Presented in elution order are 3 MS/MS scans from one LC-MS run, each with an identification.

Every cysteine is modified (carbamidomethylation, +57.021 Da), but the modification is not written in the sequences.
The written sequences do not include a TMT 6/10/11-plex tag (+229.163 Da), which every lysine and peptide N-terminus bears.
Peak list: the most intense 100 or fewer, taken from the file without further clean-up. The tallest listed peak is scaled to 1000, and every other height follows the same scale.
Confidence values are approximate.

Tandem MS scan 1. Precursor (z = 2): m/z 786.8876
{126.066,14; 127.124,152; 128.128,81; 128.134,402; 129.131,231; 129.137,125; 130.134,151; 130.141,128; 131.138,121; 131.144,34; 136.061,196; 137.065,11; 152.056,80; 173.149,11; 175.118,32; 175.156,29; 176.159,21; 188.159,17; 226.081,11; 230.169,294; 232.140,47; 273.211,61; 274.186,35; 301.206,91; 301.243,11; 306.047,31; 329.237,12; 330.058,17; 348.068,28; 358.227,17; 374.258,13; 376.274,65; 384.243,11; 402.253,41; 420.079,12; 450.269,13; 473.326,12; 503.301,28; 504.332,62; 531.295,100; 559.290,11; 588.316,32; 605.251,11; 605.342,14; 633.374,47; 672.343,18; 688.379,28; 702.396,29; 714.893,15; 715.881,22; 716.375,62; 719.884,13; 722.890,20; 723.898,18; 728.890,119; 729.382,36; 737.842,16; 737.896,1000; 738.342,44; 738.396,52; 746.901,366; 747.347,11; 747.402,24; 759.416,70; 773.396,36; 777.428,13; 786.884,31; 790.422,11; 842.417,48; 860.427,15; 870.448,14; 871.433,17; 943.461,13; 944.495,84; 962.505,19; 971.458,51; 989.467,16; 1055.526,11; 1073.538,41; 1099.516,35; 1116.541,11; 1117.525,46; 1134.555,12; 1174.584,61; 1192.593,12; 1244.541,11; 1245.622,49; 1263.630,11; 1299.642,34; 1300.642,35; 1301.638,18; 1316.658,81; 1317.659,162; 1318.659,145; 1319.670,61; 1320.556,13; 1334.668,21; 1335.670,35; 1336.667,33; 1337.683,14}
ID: ATEGQGS(+79.97)EQK (confidence 99%)
Mods: phosphorylation on S7
Residues whose order the peaks leave open: none
Fragment matches: y1+ = 376.27, y2+ = 504.33, y3+ = 633.37, b1+ = 301.21, b2+ = 402.25, b3+ = 531.30, b4+ = 588.32, b5+ = 716.38, b6+ = 773.40, y4-H3PO4+ = 702.40, y5-H3PO4+ = 759.42, y7-H3PO4+ = 944.50, y8-H3PO4+ = 1073.54, y9-H3PO4+ = 1174.58, b2-H2O+ = 384.24, b7-H3PO4+ = 842.42, b8-H3PO4+ = 971.46, b9-H3PO4+ = 1099.52, a1+ = 273.21, a2+ = 374.26, a3+ = 503.30, a5+ = 688.38, parent-H3PO4++ = 737.90, parent++ = 786.88, cleaved tag = 230.17, tag reporter = 127.12, tag reporter = 128.13, tag reporter = 128.13, tag reporter = 129.13, tag reporter = 129.14, tag reporter = 130.13, tag reporter = 130.14, tag reporter = 131.14, tag reporter = 131.14, parent-H3PO4++ 13C = 738.40

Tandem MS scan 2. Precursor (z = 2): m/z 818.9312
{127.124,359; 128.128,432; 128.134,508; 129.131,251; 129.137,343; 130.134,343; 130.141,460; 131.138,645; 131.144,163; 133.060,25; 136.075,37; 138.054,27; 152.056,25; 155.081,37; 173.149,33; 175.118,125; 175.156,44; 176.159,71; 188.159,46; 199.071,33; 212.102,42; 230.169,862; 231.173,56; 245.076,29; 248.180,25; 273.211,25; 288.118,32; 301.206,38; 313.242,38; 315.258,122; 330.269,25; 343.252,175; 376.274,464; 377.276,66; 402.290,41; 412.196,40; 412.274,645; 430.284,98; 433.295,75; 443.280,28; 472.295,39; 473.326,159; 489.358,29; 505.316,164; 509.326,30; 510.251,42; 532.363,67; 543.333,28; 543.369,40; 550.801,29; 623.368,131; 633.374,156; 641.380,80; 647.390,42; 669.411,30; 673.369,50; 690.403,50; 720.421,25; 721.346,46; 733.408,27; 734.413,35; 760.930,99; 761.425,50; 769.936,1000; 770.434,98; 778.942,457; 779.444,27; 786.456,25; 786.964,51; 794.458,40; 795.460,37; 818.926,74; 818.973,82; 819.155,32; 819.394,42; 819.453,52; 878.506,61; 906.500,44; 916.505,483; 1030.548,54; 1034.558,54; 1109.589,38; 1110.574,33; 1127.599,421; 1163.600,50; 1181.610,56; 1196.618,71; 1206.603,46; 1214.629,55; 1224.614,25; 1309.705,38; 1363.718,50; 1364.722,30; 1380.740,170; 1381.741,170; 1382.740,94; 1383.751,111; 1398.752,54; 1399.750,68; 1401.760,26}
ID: LS(+79.97)PNPWQEK (confidence 99%)
Mods: phosphorylation on S2
Residues whose order the peaks leave open: P5-W6
Fragment matches: y1+ = 376.27, y2+ = 505.32, y3+ = 633.37, y5+ = 916.51, y6+ = 1030.55, y7+ = 1127.60, b1+ = 343.25, b2+ = 510.25, b4+ = 721.35, y7-H2O+ = 1109.59, y7-NH3+ = 1110.57, y8-H3PO4+ = 1196.62, b2-H3PO4+ = 412.27, b3-H3PO4+ = 509.33, b4-H3PO4+ = 623.37, b5-H3PO4+ = 720.42, b6-H3PO4+ = 906.50, b7-H3PO4+ = 1034.56, b8-H3PO4+ = 1163.60, a1+ = 315.26, parent-H3PO4++ = 769.94, parent++ = 818.93, internal PN = 212.10, internal PWQ = 412.20, cleaved tag = 230.17, tag reporter = 127.12, tag reporter = 128.13, tag reporter = 128.13, tag reporter = 129.13, tag reporter = 129.14, tag reporter = 130.13, tag reporter = 130.14, tag reporter = 131.14, tag reporter = 131.14, cleaved tag 13C = 231.17, y1+ 13C = 377.28, parent-H3PO4++ 13C = 770.43

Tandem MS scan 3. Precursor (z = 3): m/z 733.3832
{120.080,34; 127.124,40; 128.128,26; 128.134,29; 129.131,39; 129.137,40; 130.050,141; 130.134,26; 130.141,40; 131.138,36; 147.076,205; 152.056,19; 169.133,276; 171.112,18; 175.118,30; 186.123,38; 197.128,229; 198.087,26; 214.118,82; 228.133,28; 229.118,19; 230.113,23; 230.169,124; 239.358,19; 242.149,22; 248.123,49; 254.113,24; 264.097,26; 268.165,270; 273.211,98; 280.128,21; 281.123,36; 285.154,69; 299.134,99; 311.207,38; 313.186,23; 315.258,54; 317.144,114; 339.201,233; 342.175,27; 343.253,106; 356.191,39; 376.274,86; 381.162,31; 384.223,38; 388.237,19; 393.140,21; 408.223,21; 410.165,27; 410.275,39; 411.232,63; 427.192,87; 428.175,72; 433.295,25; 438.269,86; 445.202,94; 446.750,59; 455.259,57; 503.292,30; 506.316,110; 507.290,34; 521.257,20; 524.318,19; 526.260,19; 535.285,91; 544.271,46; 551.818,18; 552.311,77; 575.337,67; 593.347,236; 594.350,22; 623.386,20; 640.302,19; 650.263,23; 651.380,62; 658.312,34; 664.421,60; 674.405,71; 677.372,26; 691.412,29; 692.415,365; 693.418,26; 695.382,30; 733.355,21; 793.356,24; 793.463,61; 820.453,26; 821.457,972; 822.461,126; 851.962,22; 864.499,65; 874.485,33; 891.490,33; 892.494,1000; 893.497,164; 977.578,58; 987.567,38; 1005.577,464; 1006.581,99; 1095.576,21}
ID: IYSVEALPVAAVNVQS(+79.97)TQ (confidence 95%)
Mods: phosphorylation on S16
Residues whose order the peaks leave open: P8-S16
Fragment matches: y1+ = 147.08, y2+ = 248.12, b1+ = 343.25, b2+ = 506.32, b3+ = 593.35, b4+ = 692.42, b5+ = 821.46, b6+ = 892.49, b7+ = 1005.58, y2-H2O+ = 230.11, y3-H3PO4+ = 317.14, y4-H3PO4+ = 445.20, y5-H3PO4+ = 544.27, y6-H3PO4+ = 658.31, y11-H3PO4+ = 1095.58, b3-H2O+ = 575.34, b4-H2O+ = 674.41, b6-H2O+ = 874.49, b7-H2O+ = 987.57, a1+ = 315.26, a4+ = 664.42, a5+ = 793.46, a6+ = 864.50, a7+ = 977.58, internal PV-CO = 169.13, internal VA = 171.11, internal VN-CO = 186.12, internal PV = 197.13, internal VN = 214.12, internal VQ = 228.13, internal VE = 229.12, internal VAA = 242.15, internal PVA = 268.17, internal AVN = 285.15, internal VNV = 313.19, internal PVAA = 339.20, internal NVQ = 342.18, internal AAVN = 356.19, internal AVNV = 384.22, internal PVAAV = 438.27, internal PVAAVN = 552.31, cleaved tag = 230.17, tag reporter = 127.12, tag reporter = 128.13, tag reporter = 128.13, tag reporter = 129.13, tag reporter = 129.14, tag reporter = 130.13, tag reporter = 130.14, tag reporter = 131.14, b3+ 13C = 594.35, b4+ 13C = 693.42, b5+ 13C = 822.46, b6+ 13C = 893.50, b7+ 13C = 1006.58

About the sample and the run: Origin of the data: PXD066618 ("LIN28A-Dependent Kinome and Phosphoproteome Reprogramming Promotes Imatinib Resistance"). The sample comes from Homo sapiens. SP3 cleanup, LysC/trypsin digestion, TMT-11plex labelling with pervanadate-treated pTyr booster channel; SH2-superbinder pTyr enrichment then Ti4+-IMAC pSer/pThr enrichment; high-pH reversed-phase fractionation; nanoLC C18 on a Q Exactive Plus in DDA mode. Recorded for this sample: material: cells; medium: IMDM with GlutaMAX and 10% fetal bovine serum; extract: pSer/pThr phosphopeptides (Ti4+-IMAC). Enzyme: trypsin. Measured on Q Exactive Plus (HCD).